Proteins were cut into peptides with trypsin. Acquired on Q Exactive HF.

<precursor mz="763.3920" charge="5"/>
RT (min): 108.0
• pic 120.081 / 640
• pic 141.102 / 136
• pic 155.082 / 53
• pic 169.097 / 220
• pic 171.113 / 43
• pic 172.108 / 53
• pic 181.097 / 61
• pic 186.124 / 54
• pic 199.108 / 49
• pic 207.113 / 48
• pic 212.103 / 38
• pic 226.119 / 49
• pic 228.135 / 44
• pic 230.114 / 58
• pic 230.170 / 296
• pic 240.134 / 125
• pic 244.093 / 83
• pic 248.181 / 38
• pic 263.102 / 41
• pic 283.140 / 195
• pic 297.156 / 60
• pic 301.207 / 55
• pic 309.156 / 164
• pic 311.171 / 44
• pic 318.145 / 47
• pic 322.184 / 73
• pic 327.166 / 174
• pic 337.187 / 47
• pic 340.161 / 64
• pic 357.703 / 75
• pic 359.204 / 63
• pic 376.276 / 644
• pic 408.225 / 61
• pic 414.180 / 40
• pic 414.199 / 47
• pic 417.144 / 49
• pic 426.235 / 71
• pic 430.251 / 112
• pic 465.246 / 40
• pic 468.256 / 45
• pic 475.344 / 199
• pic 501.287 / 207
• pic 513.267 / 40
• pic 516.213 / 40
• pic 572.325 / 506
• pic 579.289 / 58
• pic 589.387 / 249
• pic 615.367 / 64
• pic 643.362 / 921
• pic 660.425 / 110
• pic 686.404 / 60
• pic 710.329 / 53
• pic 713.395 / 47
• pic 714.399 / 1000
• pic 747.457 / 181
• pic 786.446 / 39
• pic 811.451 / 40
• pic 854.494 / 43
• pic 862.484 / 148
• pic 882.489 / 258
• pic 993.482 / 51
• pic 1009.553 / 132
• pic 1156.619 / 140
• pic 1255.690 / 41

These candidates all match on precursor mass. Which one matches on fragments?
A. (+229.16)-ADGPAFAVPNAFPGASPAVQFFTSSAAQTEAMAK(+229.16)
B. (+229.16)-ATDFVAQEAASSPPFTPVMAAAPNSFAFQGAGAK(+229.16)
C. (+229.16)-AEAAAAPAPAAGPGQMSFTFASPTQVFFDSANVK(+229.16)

Choice C ((+229.16)-AEAAAAPAPAAGPGQMSFTFASPTQVFFDSANVK(+229.16)).

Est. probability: 99%
Fragment assignments: [(714.40, "b6"), (643.36, "b5"), (376.28, "y1"), (120.08, "Imm-F"), (572.33, "b4"), (230.17, "whole tag"), (882.49, "b8"), (589.39, "y3"), (169.10, "internal AP"), (501.29, "b3"), (475.34, "y2"), (283.14, "internal PGQ"), (747.46, "y5"), (327.17, "internal PTQ"), (309.16, "internal PTQ-H2O"), (862.48, "y6"), (1156.62, "y8"), (141.10, "internal AP-CO"), (1009.55, "y7"), (240.13, "internal AAP"), (430.25, "b2"), (660.43, "y4"), (426.24, "internal PTQV"), (340.16, "internal GPGQ"), (615.37, "a5"), (408.23, "internal PAPAA"), (181.10, "internal PT-H2O"), (297.16, "internal PAAG"), (686.40, "a6"), (230.11, "internal TQ"), (301.21, "b1"), (155.08, "internal GP"), (226.12, "internal AGP"), (199.11, "internal PT"), (414.20, "internal SPTQ"), (337.19, "internal APAP"), (228.14, "internal QV"), (311.17, "internal AAAP"), (171.11, "internal PT-CO"), (854.49, "a8"), (263.10, "internal FD"), (1255.69, "y9"), (465.25, "internal PAPAAG"), (811.45, "b7"), (414.18, "internal PGQM"), (212.10, "internal GPG")]